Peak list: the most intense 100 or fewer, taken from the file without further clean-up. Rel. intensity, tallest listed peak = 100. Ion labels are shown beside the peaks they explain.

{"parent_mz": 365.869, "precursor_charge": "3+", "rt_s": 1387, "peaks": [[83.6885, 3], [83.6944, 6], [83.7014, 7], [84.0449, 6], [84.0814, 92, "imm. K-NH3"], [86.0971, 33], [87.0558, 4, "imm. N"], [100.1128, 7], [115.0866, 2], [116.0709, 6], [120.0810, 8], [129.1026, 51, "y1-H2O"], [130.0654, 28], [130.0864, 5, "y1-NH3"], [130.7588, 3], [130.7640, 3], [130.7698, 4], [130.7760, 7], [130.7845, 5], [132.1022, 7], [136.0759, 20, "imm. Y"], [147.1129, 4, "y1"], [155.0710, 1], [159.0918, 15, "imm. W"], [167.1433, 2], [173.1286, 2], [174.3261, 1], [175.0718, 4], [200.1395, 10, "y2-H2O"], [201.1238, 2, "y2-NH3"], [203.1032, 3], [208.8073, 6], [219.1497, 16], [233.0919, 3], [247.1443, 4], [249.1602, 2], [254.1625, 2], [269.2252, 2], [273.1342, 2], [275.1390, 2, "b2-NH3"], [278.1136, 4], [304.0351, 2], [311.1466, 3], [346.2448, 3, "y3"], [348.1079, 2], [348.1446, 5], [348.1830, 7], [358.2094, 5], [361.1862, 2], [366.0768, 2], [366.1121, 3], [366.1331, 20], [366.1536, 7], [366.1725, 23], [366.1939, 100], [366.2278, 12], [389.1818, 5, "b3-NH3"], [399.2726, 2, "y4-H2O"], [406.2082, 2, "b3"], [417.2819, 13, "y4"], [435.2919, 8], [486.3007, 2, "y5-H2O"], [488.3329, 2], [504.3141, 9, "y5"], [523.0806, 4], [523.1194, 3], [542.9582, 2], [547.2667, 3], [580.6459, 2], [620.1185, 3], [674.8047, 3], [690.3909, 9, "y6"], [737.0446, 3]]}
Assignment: KYNWSAKAK
Est. probability: 99%
Mods: none; Chemical formula: C51H78N14O13; Explained intensity: 38%; Source protein: Large ribosomal subunit protein eL37 (RPL37, P61927); Location: 46-54; Species: Homo sapiens; Precursor neutral mass: 1094.585 Da; Order not fixed by the main ion series: K1-N3, K7-A8

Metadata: Taxon: Homo sapiens. About 98 million thawed leukemic blasts were snap-frozen. MHC class I peptides were immunopurified and analysed by label-free LC-MS/MS on a Q Exactive HF, mostly in two technical replicates per sample. Recorded for this sample: material: leukemic blasts; clinical group: acute myeloid leukemia; extract: MHC class I peptides. No protease was used to prepare these peptides. Instrument = Q Exactive HF.